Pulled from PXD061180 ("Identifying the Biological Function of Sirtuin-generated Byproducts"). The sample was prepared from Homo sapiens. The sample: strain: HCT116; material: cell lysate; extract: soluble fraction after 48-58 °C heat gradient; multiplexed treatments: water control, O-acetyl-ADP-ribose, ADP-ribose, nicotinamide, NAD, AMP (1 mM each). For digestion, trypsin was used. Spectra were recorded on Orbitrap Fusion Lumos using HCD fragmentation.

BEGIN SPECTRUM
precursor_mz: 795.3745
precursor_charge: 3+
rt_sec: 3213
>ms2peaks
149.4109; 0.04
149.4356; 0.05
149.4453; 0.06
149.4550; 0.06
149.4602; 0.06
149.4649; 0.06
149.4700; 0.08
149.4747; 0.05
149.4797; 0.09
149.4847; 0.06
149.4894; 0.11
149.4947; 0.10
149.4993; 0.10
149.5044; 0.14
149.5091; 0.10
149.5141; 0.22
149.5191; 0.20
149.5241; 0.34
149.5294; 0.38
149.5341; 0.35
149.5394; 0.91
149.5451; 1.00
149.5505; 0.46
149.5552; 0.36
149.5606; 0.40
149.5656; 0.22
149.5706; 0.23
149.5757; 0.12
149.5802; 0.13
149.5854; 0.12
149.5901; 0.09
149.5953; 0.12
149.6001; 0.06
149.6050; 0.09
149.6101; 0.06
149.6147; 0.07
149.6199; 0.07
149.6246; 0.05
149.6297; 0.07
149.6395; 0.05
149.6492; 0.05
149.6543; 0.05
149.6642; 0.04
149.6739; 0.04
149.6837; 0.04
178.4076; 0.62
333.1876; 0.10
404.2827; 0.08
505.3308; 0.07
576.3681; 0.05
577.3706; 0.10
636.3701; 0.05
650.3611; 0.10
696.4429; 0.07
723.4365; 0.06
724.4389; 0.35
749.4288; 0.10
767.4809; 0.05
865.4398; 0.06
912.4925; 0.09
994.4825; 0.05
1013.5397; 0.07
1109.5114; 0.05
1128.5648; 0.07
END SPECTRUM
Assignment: [TMTpro]-VTMNDEDM[Oxidation]DTYVFAVGTR
Est. probability: 90%
PTMs: a TMTpro tag on the N-terminus and oxidation on M8 | Intensity explained: 9% | Backbone bonds with an ion: 12 of 17 | Order not shown by the fragments: N4-D5, F13-V15, G16-R18
Labelled peaks:
333.1876: y3
404.2827: b1
505.3308: b2
636.3701: b3
650.3611: y6
749.4288: y7
865.4398: b5
912.4925: y8
994.4825: b6
1013.5397: y9
1109.5114: b7
1128.5648: y10